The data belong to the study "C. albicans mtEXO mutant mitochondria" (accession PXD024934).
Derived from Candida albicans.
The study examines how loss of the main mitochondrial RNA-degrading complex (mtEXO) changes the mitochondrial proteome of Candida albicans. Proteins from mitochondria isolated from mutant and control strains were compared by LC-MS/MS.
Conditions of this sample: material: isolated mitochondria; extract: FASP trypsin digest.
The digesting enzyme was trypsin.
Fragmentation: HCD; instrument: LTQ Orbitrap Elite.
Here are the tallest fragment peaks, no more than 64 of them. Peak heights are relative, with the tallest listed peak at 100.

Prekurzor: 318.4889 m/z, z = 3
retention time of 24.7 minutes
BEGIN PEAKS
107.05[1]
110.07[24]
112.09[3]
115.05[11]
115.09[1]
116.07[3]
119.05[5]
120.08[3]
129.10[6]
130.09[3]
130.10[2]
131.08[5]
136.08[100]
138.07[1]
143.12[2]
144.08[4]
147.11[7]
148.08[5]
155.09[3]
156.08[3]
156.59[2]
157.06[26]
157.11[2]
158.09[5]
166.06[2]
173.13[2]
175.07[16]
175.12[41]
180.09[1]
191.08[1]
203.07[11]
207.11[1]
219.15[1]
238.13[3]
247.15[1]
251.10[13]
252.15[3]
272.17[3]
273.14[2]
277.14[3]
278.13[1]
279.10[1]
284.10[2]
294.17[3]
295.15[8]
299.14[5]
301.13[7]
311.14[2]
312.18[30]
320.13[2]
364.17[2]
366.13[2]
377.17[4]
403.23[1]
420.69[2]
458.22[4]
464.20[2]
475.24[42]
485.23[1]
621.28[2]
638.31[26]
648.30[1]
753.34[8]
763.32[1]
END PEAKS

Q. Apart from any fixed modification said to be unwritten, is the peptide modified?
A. Nope.

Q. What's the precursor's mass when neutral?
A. Result 952.445 Da; calc: (m/z − 1.00728) × 3.

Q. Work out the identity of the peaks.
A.
m/z 175.12: y1 +R
m/z 312.18: y2 +H
m/z 156.59: y2^2
m/z 475.24: y3 +Y
m/z 238.13: y3^2
m/z 638.31: y4 +Y
m/z 753.34: y5 +D
m/z 377.17: y5^2
m/z 420.69: y6^2 +S
m/z 157.11: y1-H2O
m/z 158.09: y1-NH3
m/z 294.17: y2-H2O
m/z 295.15: y2-NH3
m/z 458.22: y3-NH3
m/z 621.28: y4-NH3
m/z 311.14: y4-NH3^2
m/z 173.13: a2
m/z 175.07: internal-SD-CO
m/z 203.07: internal-SD
m/z 251.10: internal-DY-CO
m/z 273.14: internal-YH-CO
m/z 279.10: internal-DY
m/z 301.13: internal-YH
m/z 366.13: internal-SDY
m/z 464.20: internal-YYH
m/z 110.07: immonium H
m/z 112.09: immonium R-NH3
m/z 136.08: immonium Y

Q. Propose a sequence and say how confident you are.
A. ISDYYHR
Reliability: 0.99

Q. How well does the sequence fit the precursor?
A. The m/z should be 318.4874 in theory, so the error is +4.8 ppm.

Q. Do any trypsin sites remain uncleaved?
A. Missed sites: 0.

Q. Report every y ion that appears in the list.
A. y1, y2, y3, y4, y5 and y6.